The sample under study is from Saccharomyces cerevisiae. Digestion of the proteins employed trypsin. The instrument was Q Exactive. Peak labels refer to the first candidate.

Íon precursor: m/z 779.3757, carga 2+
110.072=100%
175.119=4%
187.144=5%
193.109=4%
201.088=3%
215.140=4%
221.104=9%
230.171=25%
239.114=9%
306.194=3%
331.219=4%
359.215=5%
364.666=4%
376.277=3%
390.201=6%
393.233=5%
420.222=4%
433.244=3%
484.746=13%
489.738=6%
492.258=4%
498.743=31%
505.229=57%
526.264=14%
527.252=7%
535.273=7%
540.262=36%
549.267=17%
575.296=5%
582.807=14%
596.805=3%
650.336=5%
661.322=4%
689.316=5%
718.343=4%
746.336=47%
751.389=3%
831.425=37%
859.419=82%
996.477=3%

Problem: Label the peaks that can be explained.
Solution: 390.201 [b1+], 505.229 [b2+], 689.316 [b4+], 746.336 [b5+], 859.419 [b6+], 996.477 [b7+], 498.743 [b7++], 549.267 [b8++], 201.088 [y2-H2O+], 489.738 [b7-H2O++], 540.262 [b8-H2O++], 596.805 [b9-H2O++], 661.322 [b10-H2O++], 718.343 [a5+], 831.425 [a6+], 187.144 [internal TI-CO], 215.140 [internal TI], 221.104 [internal HT-H2O], 239.114 [internal HT], 492.258 [internal PSGLH], 110.072 [H immonium], 230.171 [intact tag]

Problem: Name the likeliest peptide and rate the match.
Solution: {"[+229.1629]-C[+57.0215]DPSGLHTIEEA": "confident"}

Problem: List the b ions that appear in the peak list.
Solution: b1, b2, b4, b5, b6, b7 and b8.